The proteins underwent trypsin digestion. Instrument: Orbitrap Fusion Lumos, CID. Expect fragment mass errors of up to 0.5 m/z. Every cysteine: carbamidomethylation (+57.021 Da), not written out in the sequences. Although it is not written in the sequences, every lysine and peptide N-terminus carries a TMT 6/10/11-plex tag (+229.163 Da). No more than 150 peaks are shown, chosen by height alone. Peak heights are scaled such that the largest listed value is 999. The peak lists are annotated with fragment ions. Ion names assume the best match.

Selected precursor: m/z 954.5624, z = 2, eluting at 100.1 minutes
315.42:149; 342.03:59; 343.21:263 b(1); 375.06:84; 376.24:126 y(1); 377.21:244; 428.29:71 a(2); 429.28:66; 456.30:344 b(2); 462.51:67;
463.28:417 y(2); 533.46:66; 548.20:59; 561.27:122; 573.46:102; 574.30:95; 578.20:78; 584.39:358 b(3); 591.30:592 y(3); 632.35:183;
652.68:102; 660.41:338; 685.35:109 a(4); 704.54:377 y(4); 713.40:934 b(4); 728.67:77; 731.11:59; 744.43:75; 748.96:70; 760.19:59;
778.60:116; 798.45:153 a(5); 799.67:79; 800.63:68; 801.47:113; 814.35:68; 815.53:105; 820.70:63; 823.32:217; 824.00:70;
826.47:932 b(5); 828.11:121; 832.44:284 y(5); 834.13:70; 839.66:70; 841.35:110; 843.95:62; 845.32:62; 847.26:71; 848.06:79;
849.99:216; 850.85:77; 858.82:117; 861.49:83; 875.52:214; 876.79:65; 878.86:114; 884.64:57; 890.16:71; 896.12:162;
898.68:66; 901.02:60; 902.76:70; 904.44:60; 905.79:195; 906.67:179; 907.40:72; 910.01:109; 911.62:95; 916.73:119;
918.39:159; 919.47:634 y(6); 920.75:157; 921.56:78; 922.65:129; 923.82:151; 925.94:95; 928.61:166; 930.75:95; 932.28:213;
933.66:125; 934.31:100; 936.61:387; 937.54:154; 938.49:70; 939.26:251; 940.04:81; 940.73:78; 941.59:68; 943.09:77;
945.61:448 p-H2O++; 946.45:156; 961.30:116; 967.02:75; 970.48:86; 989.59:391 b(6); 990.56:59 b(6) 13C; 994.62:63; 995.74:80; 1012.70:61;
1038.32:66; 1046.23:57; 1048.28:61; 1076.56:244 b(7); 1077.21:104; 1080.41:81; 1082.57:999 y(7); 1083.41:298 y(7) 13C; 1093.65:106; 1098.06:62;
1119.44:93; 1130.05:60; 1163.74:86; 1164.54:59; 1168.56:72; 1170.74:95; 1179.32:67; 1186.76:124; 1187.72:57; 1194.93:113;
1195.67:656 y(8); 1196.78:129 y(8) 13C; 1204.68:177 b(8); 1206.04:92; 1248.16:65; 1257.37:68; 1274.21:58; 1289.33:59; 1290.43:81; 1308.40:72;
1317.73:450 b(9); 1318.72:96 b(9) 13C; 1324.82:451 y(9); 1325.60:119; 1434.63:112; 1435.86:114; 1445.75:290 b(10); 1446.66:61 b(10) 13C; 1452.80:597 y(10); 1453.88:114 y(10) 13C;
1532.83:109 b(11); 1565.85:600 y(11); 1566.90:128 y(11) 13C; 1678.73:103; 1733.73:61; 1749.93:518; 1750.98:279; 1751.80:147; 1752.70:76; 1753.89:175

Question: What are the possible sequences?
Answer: IIQEIYSQIQSK 99%